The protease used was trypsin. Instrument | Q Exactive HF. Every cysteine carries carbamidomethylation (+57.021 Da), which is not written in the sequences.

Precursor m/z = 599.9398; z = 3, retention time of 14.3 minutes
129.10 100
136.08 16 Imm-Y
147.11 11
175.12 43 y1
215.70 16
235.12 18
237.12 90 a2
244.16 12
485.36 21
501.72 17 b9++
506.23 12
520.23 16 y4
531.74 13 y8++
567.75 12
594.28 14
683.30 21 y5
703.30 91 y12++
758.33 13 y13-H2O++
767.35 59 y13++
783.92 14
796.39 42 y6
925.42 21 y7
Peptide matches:
1) TYKGGNDHEIYESER | secure
Modified residues: none | Error: +0.6 ppm | Cleavages seen: 8 of 14 | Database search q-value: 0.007 | Precursor neutral mass: 1796.798 Da | Order not shown by the fragments: T1-Y2, G4-D7, E12-E14